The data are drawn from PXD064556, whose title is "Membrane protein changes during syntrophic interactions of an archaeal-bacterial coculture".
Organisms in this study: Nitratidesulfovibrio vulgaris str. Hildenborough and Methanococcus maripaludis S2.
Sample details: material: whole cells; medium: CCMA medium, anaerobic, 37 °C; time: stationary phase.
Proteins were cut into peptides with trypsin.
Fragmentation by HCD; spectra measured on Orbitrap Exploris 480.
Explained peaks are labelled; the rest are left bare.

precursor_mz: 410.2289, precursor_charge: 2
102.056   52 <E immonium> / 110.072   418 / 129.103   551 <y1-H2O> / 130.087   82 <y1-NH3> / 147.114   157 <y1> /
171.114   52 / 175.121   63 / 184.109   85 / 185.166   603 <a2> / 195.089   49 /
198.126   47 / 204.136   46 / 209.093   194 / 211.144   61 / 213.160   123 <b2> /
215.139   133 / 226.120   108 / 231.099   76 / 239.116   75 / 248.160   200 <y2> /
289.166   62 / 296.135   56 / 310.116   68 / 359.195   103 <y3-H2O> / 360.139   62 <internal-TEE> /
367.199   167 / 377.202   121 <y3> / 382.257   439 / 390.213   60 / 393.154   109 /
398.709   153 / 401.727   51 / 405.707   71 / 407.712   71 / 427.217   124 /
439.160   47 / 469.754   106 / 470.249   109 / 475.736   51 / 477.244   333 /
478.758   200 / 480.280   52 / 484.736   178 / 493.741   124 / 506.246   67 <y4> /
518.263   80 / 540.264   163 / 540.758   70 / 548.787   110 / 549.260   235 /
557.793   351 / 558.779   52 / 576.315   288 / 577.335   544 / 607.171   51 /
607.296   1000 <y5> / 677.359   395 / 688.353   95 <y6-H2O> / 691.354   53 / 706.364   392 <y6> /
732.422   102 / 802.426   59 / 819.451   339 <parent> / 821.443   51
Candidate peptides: {"IVTEETK": "99%"}
Modifications: none | Molecular formula: C35H62N8O14 | Precursor error: +5.7 ppm | Source protein: Ketol-acid reductoisomerase (NADP(+)) (ilvC, Q72CA6) | Residues: 265-271 | Taxon: Nitratidesulfovibrio vulgaris | Measured neutral mass: 818.443 Da | Order not fixed by the main ion series: none